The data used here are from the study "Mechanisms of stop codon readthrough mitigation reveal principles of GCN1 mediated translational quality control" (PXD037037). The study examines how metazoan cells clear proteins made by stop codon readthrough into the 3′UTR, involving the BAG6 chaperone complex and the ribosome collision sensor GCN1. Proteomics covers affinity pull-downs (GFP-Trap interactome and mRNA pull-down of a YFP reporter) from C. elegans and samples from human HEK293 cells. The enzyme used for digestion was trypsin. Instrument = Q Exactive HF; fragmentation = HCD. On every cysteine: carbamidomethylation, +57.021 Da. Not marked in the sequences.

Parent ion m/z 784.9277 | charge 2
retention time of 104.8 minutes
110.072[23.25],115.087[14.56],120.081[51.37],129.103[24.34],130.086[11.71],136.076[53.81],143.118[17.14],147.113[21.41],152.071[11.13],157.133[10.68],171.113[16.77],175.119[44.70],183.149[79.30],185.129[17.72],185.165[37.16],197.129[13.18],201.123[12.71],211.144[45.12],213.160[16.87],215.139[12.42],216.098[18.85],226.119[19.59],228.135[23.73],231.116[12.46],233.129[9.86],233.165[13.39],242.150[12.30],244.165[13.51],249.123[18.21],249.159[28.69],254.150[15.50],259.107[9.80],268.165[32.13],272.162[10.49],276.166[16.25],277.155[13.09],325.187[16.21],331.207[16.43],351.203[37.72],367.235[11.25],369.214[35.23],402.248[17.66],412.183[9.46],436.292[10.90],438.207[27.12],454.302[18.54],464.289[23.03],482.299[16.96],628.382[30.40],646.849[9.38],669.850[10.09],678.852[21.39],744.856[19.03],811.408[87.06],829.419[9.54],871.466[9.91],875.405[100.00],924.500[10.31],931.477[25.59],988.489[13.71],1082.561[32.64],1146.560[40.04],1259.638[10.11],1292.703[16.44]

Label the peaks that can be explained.
175.119 y1 +R; 402.248 y3 +VQ; 875.405 y7; 438.207 y7^2; 988.489 y8 +L; 1146.560 y10 +GT; 1259.638 y11 +L; 678.852 y12^2 +P; 213.160 b2 +LV; 811.408 y7-CH4SO; 1082.561 y10-CH4SO; 1292.703 y12-CH4SO; 646.849 y12-CH4SO^2; 669.850 y12-H2O^2; 185.165 a2; 254.150 LGT-H2O internal; 268.165 PLG internal; 272.162 LGT internal; 367.235 VPLG internal; 369.214 PLGT internal; 482.299 PLGTL internal

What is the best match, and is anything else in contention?
- LVPLGTLPM[Oxidation]NDVQR (99%)

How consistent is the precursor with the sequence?
The expected m/z is 784.9269, making the error +1.0 ppm.

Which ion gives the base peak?
Ion: y7. m/z: 875.405. Corresponds to the last 7 residues (PMNDVQR), charge 1+.

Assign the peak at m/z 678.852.
m/z 678.852 = y12^2; the last 12 residues (PLGTLPMNDVQR), charge 2+.

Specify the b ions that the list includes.
b2.